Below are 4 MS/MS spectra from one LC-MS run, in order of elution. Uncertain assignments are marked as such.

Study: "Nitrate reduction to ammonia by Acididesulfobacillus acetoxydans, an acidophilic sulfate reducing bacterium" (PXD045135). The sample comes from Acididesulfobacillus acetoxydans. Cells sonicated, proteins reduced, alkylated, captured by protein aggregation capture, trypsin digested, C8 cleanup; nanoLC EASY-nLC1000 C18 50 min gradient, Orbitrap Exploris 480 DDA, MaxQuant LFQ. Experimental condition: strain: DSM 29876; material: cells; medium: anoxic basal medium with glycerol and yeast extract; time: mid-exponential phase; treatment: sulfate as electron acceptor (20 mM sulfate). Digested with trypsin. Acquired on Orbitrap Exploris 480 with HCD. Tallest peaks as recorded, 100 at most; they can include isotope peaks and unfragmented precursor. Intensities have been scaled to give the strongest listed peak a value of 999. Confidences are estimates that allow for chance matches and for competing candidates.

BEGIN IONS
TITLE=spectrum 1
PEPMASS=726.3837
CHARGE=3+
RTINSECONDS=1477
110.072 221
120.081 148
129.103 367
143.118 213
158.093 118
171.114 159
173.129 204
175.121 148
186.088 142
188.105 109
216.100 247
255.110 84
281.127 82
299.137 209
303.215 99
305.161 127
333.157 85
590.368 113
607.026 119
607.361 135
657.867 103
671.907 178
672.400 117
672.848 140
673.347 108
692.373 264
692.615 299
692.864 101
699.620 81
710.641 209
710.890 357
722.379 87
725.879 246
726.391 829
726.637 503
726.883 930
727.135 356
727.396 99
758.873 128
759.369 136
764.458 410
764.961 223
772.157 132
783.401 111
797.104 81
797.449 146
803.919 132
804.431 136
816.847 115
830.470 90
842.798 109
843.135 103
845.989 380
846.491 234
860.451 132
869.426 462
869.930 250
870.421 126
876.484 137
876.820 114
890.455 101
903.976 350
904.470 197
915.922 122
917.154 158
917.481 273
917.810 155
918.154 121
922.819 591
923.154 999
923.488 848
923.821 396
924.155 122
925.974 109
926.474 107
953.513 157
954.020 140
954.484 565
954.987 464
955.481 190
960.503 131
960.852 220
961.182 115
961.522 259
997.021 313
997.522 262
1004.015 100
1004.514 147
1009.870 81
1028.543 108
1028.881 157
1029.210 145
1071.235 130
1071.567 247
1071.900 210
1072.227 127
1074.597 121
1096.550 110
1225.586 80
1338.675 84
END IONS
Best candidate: GLVGLGDNLLEVKD[-18.0106]HGEQSSK
Conf.: very low, 25%
Alternative assignments: GLVGLGDNLLEVKDHGEQSS[-18.0106]K, very low, 20%; GLVGLGDNLLEVKDHGEQS[-18.0106]SK, very low, 20%; GLVGLGDNLLEVKDHGE[-18.0106]QSSK, very low, 15%
Localization is not certain.
Peak identities (best match):
954.484 → y18^2
954.987 → y18^2+i
869.426 → y16^2
129.103 → y1-H2O
869.930 → y16^2+i
110.072 → imm H
143.118 → a2
955.481 → y18^2+2i
171.114 → b2
1004.514 → y19^2+i
783.401 → y14^2
1096.550 → y10
925.974 → y17^2
926.474 → y17^2+i
1004.015 → y19^2
1338.675 → y12
281.127 → y5-NH3^2
1225.586 → y11

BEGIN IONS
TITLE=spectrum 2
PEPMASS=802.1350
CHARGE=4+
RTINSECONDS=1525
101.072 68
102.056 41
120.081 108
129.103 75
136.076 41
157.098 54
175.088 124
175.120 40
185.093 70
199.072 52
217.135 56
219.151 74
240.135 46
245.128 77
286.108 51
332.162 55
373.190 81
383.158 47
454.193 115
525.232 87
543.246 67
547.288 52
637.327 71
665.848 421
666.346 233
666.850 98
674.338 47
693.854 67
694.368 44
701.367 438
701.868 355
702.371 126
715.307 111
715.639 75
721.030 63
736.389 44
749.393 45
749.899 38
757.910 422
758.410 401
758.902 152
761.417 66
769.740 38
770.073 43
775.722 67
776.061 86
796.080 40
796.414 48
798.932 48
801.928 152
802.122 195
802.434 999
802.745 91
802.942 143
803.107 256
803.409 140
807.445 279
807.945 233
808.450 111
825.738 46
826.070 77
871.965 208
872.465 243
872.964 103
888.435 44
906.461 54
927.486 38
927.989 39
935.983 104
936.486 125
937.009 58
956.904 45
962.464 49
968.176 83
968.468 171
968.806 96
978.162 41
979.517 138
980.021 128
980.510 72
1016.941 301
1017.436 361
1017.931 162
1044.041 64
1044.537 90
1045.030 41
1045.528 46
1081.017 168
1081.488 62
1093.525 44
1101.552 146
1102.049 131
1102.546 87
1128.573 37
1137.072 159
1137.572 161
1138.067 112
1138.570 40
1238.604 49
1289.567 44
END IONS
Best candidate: ESSPAASTW[+15.9949]ADESQEVLAGTGERELGGNGRK
Conf.: high, 90%
Peak identities:
701.367 → y14^2
757.910 → y15^2
665.848 → y13^2
758.410 → y15^2+i
701.868 → y14^2+i
807.445 → y16^2
872.465 → y17^2+i
666.346 → y13^2+i
807.945 → y16^2+i
871.965 → y17^2
1137.572 → y22^2+i
1137.072 → y22^2
1101.552 → y21^2
979.517 → y19^2
1102.049 → y21^2+i
980.021 → y19^2+i
702.371 → y14^2+2i
936.486 → y18^2+i
454.193 → b5-H2O
1138.067 → y22^2+2i
808.450 → y16^2+2i
935.983 → y18^2
872.964 → y17^2+2i
666.850 → y13^2+2i
1044.537 → y20^2+i
1102.546 → y21^2+2i
525.232 → b6-H2O
826.070 → y23^3+i
129.103 → y1-H2O
637.327 → y12^2
185.093 → internal SP
101.072 → imm Q
543.246 → b6
1044.041 → y20^2
157.098 → internal SP-CO
199.072 → b2-H2O
286.108 → b3-H2O
798.932 → y16-NH3^2
383.158 → b4-H2O
825.738 → y23^3
240.135 → internal PAA
1045.528 → y20^2+3i
749.393 → y15-NH3^2
888.435 → y25^3
1045.030 → y20^2+2i
102.056 → a1
1138.570 → y22^2+3i
927.989 → y18-NH3^2+i
927.486 → y18-NH3^2
749.899 → y15-NH3^2+i
1128.573 → y22-NH3^2

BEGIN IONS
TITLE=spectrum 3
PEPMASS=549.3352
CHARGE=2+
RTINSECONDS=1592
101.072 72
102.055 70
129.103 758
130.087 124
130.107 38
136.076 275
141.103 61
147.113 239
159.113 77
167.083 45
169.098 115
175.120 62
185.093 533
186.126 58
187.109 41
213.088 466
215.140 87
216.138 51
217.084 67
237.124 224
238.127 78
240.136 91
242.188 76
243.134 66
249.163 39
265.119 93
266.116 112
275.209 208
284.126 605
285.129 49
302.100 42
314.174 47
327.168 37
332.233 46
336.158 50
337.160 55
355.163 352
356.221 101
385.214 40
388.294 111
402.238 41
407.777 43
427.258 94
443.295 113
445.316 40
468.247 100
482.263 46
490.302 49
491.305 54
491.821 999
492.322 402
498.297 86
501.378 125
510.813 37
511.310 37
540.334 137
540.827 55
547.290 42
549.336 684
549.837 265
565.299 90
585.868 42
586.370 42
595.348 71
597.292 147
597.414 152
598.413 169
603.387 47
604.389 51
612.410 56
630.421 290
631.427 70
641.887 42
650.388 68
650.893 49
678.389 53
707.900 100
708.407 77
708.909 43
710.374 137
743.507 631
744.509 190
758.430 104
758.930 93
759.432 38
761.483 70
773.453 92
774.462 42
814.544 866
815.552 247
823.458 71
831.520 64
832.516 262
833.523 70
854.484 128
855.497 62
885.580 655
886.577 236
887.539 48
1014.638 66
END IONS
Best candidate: DPAALELLKK
Conf.: very high, 99%
Peak identities:
491.821 → y9^2
814.544 → y7
129.103 → y1-H2O
549.336 → precursor^2
885.580 → y8
743.507 → y6
284.126 → b3
185.093 → a2
213.088 → b2
492.322 → y9^2+i
355.163 → b4
630.421 → y5
549.837 → precursor^2+i
815.552 → y7+i
147.113 → y1
886.577 → y8+i
275.209 → y2
744.509 → y6+i
597.292 → b6
710.374 → b7
540.334 → precursor-H2O^2
501.378 → y4
130.087 → y1-NH3
169.098 → internal PA
443.295 → y8^2
266.116 → b3-H2O
388.294 → y3
356.221 → internal LEL
468.247 → b5
427.258 → internal ALEL
240.136 → internal PAA
215.140 → internal LE-CO
242.188 → internal LK
595.348 → internal PAALEL
823.458 → b8
631.427 → y5+i
102.055 → imm E
243.134 → internal LE
141.103 → internal PA-CO
612.410 → y5-H2O
540.827 → precursor-NH3^2
285.129 → b3+i
314.174 → internal ALE
482.263 → internal PAALE
407.777 → y7^2
130.107 → y1-H2O+i
327.168 → a4

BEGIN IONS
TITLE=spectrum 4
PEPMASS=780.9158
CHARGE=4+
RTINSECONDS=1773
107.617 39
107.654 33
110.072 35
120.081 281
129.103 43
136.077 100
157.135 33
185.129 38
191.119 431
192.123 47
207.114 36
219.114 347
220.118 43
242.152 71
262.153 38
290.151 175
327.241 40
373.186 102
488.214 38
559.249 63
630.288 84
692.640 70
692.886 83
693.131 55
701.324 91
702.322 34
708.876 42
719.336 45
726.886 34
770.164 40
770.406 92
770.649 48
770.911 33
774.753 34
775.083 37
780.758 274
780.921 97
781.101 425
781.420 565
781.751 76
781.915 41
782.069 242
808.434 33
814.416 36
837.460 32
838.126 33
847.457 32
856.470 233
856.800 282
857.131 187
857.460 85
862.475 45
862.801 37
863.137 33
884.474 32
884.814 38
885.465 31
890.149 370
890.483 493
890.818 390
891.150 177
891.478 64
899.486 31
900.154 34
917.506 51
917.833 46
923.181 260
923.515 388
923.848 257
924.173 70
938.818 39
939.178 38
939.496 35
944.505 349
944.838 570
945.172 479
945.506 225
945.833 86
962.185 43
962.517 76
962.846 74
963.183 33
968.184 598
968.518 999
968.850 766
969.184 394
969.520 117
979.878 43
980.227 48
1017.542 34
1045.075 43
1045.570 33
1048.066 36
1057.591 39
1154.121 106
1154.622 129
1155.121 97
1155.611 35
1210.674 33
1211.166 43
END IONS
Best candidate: not identified